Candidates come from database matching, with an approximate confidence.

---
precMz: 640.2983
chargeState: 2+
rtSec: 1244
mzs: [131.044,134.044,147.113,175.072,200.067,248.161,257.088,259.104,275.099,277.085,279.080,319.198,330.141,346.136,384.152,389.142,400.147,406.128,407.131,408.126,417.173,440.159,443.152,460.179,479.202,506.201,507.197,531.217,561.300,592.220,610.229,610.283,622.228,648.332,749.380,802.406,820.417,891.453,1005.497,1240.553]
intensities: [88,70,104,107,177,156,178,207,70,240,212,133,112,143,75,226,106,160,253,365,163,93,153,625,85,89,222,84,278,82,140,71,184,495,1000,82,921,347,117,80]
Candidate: (carb)-SSGNAATSGNAATK (confident, 99%)
PTMs: carbamylation on the N-terminus; Theoretical neutral mass: 1278.5800 Da; Backbone bonds with an ion: 10 of 13; Protein match: Poly(A) polymerase alpha (PAPOLA, P51003); Precursor neutral mass: 1278.582 Da; Order not fixed by the main ion series: S2-G3, G9-A11
Peak identities:
y1	147.113
y2	248.161
y3	319.198
y6	561.300
y7	648.332
y8	749.380
y9	820.417
y10	891.453
y11	1005.497
b1	131.044
b3	275.099
b4	389.142
b5	460.179
b6	531.217
y9-H2O	802.406
b2-H2O	200.067
b3-H2O	257.088
b5-NH3	443.152
internal-SGN	259.104
internal-SGNA	330.141

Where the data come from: The sample was obtained from Homo sapiens. Sample details: material: cells; strain: 143B.TK- and its rho0 derivative (mixed); method: SILAC labelling, Q Exactive; silac mix: rho0 cells versus parental 143B.TK- cells. Proteolysis: trypsin. The technique used to fragment the peptides was HCD.